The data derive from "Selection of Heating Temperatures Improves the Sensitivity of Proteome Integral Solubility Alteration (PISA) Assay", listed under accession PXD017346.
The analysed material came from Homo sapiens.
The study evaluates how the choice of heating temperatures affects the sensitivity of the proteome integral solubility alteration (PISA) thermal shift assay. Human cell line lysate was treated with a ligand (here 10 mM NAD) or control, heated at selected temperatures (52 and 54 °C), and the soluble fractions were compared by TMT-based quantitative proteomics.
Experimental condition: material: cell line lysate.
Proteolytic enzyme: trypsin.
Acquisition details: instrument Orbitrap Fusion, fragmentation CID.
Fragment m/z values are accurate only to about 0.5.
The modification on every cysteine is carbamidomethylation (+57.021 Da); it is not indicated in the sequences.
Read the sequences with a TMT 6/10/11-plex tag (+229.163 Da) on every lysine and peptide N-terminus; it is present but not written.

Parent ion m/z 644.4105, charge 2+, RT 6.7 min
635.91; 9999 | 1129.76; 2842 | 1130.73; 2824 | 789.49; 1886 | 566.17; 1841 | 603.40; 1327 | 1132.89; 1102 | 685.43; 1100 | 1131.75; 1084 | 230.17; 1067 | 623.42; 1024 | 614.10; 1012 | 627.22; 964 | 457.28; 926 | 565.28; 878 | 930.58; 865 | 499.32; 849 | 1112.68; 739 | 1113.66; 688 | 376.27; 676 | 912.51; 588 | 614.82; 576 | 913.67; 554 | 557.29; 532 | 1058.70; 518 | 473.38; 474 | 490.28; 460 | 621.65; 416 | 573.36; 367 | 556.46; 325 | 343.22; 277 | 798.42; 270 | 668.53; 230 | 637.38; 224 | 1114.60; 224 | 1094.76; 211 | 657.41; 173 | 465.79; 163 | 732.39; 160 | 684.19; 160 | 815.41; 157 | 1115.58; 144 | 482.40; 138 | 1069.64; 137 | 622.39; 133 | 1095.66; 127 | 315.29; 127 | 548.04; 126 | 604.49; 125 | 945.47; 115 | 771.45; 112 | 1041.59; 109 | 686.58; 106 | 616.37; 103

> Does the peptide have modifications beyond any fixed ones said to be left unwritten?
None.

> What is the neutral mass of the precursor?
From (m/z − 1.00728) × 2 we get 1286.806 Da.

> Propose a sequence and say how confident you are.
LRGEINK, probability 0.99

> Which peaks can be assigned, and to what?
376.27 y1
490.28 y2
603.40 y3
789.49 y5
343.22 b1
499.32 b2
556.46 b3
685.43 b4
798.42 b5
912.51 b6
668.53 b4-NH3
315.29 a1
604.49 y3 M+1
686.58 b4 M+1

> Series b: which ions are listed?
b1, b2, b3, b4, b5 and b6.

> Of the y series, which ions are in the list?
y1, y2, y3 and y5.

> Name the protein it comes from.
RuvB-like 1 (RUVBL1, Q9Y265), residues 275 to 281.